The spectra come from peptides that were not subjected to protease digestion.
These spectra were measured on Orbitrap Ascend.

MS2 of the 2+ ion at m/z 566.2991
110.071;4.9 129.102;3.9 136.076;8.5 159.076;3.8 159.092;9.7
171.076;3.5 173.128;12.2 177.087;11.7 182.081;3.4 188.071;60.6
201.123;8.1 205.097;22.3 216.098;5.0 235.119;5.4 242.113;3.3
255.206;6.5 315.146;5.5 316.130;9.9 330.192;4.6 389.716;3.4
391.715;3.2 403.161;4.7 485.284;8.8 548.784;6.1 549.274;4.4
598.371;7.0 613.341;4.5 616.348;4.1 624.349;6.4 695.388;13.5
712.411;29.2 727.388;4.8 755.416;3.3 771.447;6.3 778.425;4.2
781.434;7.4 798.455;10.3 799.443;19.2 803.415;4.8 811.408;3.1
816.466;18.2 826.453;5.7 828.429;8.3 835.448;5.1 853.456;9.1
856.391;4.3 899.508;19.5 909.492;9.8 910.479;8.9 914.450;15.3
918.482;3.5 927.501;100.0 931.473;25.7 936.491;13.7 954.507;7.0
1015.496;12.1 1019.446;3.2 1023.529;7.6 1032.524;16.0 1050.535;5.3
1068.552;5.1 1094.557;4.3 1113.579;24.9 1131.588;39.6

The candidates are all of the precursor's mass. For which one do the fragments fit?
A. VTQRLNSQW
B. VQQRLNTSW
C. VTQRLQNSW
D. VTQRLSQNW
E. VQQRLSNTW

A, i.e. VTQRLNSQW. Tally of matched b and y ions: 10 for A, 3 for B, 8 for C, 8 for D and 5 for E.

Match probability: 99%
Peak labels: imm W = 159.09; a2 = 173.13; b2 = 201.12; y1 = 205.10; internal SQ = 216.10; y2-H2O = 315.15; y2-NH3 = 316.13; b7-NH3++ = 391.72; y3-NH3 = 403.16; b4 = 485.28; b5 = 598.37; b6-NH3 = 695.39; b6 = 712.41; a7 = 771.45; b7-H2O = 781.43; b7 = 799.44; y6 = 803.42; a8 = 899.51; b8-H2O = 909.49; b8-NH3 = 910.48; y7-NH3 = 914.45; b8 = 927.50; y7 = 931.47; y8-NH3 = 1015.50; y8 = 1032.52; precursor = 1131.59